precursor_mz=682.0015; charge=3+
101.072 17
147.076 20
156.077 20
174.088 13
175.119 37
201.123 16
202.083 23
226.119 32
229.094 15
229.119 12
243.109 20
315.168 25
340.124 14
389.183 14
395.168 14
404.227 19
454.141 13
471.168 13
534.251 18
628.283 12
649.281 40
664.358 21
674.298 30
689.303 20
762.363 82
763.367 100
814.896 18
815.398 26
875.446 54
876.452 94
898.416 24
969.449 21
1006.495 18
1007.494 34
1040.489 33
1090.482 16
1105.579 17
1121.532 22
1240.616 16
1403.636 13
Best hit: NSLTPQYSIAAGNVNSHDR
Match probability: 99%
Modified residues: none; Matched intensity: 29%; Neutral mass: 2042.983 Da; Stretches of unproven order: N1-S2, P5-Y7, S8-I9, G12-V14, N15-D18
Marked peaks:
- 101.072: imm(Q)
- 174.088: a2
- 175.119: y1
- 202.083: b2
- 243.109: internal AGN
- 315.168: b3
- 340.124: internal SHD
- 389.183: internal PQY
- 628.283: y5
- 814.896: y15^2
- 815.398: y15^2 M+1
- 898.416: y8
- 969.449: y9
- 1040.489: y10
- 1240.616: y12

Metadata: Cleavage enzyme: trypsin. The peptide ions were fragmented by HCD.